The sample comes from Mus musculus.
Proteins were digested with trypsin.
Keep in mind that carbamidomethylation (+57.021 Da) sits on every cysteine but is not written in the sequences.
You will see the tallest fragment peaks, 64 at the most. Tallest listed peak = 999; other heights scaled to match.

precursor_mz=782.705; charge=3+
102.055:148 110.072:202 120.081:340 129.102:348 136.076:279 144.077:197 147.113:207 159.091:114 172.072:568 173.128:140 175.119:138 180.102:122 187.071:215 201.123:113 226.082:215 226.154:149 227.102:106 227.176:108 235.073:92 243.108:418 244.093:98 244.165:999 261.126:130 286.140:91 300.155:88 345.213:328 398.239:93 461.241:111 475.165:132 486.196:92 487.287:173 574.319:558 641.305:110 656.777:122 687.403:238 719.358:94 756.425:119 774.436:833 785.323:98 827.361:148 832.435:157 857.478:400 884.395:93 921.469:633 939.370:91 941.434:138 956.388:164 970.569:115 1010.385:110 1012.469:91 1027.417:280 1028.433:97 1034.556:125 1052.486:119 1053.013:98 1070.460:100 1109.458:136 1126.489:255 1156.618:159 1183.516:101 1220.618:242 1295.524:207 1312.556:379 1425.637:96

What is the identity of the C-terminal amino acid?
Lysine, written K.

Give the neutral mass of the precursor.
2345.093 Da, found by subtracting 1.00728 from the m/z and multiplying the difference by 3.

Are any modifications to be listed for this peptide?
Yes, the peptide carries oxidation on M15.

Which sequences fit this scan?
NGANEGFHEAVGEIM[Oxidation]SLSAATPK [near certain, 99%]

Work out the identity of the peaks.
y1: 147.113
y2: 244.165
y3: 345.213
y5: 487.287
y6: 574.319
y7: 687.403
y8: 774.436
y9: 921.469
y9++: 461.241
y10: 1034.556
y12: 1220.618
b2: 172.072
b3: 243.108
b5: 486.196
b9: 956.388
b10: 1027.417
b11: 1126.489
b12: 1183.516
b13: 1312.556
b13++: 656.777
b14: 1425.637
y1-H2O: 129.102
y2-H2O: 226.154
y4-H2O: 398.239
y8-H2O: 756.425
y9-CH4SO: 857.478
y12-CH4SO: 1156.618
b3-NH3: 226.082
b11-NH3: 1109.458
b13-NH3: 1295.524
a2: 144.077
int(SL-CO): 173.128
int(EG): 187.071
int(SL): 201.123
int(M[Oxidation]S): 235.073
int(NE): 244.093
int(IM[Oxidation]): 261.126
int(VGE): 286.140
int(EAV): 300.155
E immonium: 102.055
H immonium: 110.072
F immonium: 120.081

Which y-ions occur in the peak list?
y1, y2, y3, y5, y6, y7, y8, y9, y10 and y12.

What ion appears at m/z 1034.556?
It is y10 at m/z 1034.556: the last 10 residues (IMSLSAATPK), charge 1+.